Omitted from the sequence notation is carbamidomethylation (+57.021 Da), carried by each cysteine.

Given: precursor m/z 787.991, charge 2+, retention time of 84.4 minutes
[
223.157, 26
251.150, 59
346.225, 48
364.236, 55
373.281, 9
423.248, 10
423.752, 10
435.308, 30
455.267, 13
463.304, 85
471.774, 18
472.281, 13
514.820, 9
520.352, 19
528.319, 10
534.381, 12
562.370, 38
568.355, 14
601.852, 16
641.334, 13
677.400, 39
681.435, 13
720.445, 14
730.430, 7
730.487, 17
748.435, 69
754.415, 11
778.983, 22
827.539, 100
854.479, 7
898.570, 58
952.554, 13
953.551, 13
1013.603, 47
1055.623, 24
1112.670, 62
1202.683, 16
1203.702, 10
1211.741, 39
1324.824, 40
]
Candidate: HLLVVDAPPLFILK (firm, 99%)
Monoisotopic mass: 1573.9596 Da; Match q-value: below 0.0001; Precursor neutral mass: 1573.967 Da; Order taken from the database: H1-L2, I12-K14
Peak identities: 373.281: y3, 520.352: y4, 730.487: y6, 827.539: y7, 898.570: y8, 1013.603: y9, 1112.670: y10, 1211.741: y11, 1324.824: y12, 251.150: b2, 364.236: b3, 463.304: b4, 562.370: b5, 677.400: b6, 748.435: b7, 423.248: b8++, 471.774: b9++, 1055.623: b10, 528.319: b10++, 1202.683: b11, 601.852: b11++, 346.225: b3-H2O, 730.430: b7-H2O, 223.157: a2, 435.308: a4, 720.445: a7, 778.983: p-H2O++, 455.267: internal PPLF, 681.435: internal PPLFIL, 423.752: b8++ isotope

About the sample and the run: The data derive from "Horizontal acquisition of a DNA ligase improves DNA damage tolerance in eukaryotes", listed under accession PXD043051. Sample species: Adineta vaga. Experimental condition: material: whole animal soluble protein extract. The proteins were cleaved with trypsin. Acquired on timsTOF Pro.